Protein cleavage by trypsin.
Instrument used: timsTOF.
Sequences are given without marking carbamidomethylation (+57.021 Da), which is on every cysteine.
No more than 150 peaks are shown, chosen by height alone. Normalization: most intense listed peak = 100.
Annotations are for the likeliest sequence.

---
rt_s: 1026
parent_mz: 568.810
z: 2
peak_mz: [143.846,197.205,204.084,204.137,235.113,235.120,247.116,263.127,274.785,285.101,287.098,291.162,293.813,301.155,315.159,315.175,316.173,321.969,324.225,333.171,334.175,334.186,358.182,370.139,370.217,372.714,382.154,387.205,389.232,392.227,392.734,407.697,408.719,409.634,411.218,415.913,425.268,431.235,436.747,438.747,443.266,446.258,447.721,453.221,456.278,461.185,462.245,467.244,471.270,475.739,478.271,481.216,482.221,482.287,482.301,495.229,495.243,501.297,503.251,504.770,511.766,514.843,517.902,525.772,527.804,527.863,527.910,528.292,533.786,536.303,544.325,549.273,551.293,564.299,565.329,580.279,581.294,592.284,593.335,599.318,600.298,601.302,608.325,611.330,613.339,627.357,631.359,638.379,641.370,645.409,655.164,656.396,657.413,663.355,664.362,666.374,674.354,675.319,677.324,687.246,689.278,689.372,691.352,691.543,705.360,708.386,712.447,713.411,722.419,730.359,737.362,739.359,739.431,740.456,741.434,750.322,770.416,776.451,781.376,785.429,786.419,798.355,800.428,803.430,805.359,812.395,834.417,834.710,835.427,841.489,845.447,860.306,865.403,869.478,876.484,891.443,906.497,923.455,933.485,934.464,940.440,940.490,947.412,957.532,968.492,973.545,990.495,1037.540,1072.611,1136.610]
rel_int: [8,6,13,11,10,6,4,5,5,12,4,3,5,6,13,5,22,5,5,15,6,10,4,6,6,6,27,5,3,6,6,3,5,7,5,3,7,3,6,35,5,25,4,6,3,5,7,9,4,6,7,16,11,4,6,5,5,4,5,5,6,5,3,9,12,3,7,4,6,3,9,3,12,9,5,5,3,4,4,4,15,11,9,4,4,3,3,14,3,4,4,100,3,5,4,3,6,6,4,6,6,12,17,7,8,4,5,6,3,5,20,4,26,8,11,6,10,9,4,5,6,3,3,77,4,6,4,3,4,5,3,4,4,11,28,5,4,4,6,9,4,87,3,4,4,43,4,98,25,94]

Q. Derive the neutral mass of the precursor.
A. The expression (m/z − 1.00728) × 2 evaluates to 1135.605 Da.

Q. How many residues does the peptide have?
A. Length: 10 residues.

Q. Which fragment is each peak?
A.
- 204.137: y2 +GK
- 333.171: y3 +E
- 446.258: y4 +I
- 656.396: y6 +PL
- 803.430: y7 +M(ox)
- 940.490: y8 +H
- 1037.540: y9 +P
- 334.186: b3 +VPH
- 481.216: b4 +M(ox)
- 691.352: b6 +PL
- 933.485: b8 +IE
- 467.244: b8^2
- 990.495: b9 +G
- 638.379: y6-H2O
- 739.431: y7-CH4SO
- 785.429: y7-H2O
- 876.484: y8-CH4SO
- 923.455: y8-NH3
- 973.545: y9-CH4SO
- 316.173: b3-H2O
- 627.357: b6-CH4SO
- 786.419: b7-H2O
- 869.478: b8-CH4SO
- 1136.610: precursor
- 324.225: int PLI
- 382.154: int PHM(ox)
- 334.175: y3 M+1
- 482.221: b4 M+1

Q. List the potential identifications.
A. VPHM(ox)PLIEGK 0.99

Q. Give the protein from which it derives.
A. Protein 4.1 (EPB41L2, A0A3Q1LWK1), residues 590 to 599.

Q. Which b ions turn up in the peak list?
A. b3, b4, b6, b8 and b9.

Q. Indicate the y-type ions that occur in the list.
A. y2, y3, y4, y6, y7, y8 and y9.

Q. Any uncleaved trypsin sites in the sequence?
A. Zero.